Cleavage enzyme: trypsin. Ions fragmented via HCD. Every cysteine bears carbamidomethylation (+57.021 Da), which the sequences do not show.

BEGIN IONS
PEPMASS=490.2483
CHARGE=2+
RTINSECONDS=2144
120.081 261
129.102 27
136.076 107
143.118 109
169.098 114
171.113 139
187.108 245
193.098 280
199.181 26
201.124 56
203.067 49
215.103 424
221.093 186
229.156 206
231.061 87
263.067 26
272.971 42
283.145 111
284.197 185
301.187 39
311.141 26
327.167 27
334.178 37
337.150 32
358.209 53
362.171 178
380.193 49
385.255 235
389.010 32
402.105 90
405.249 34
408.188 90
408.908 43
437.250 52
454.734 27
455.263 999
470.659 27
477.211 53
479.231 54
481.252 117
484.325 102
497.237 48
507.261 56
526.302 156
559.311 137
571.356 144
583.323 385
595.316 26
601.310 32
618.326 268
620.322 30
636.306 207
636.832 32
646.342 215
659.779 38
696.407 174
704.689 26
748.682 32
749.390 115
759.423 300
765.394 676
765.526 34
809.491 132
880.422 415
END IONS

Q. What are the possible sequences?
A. VDFYPGPGK
ID confidence: 0.99
Other contenders: none found

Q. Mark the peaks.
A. imm. F (120.081) | y1-H2O (129.102) | imm. Y (136.076) | a2 (187.108) | b2 (215.103) | FY-CO internal (283.145) | y3 (301.187) | FY internal (311.141) | a3 (334.178) | y4 (358.209) | b3 (362.171) | y5 (455.263) | y6 (618.326) | y7 (765.394) | y8 (880.422)

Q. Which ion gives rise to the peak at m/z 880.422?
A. m/z 880.422 = y8; the last 8 residues (DFYPGPGK), charge 1+.